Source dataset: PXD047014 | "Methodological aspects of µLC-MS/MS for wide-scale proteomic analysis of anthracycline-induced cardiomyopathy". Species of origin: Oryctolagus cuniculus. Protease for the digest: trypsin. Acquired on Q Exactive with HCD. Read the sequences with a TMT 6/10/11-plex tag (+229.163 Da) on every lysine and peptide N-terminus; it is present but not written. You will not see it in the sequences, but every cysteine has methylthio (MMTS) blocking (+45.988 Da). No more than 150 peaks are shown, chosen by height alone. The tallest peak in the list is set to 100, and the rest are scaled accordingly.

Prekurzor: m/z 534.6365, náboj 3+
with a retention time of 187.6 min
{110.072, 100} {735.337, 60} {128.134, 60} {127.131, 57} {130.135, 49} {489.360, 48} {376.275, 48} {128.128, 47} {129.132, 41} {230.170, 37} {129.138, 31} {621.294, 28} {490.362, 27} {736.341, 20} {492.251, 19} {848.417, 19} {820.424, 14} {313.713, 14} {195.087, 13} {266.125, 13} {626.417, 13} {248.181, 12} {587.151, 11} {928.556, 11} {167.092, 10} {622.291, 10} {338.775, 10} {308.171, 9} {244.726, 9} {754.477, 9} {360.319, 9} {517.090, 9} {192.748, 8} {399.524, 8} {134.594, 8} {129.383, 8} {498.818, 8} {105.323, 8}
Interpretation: LCENIAGHLK, 0.99
PTMs: only the fixed ones; Mass error: +2.6 ppm; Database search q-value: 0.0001; Neutral mass: 1600.888 Da
Assigned peaks: imm. H 110.07; tag reporter 127.13; tag reporter 128.13; tag reporter 128.13; tag reporter 129.13; tag reporter 129.14; tag reporter 130.14; internal GH-CO 167.09; internal GH 195.09; tag ion 230.17; internal AGH 266.13; internal GHL 308.17; y3^2 313.71; y1 376.28; y2 489.36; y2 iso1 490.36; b2 492.25; b3 621.29; y3 626.42; b4 735.34; b4 iso1 736.34; y5 754.48; a5 820.42; b5 848.42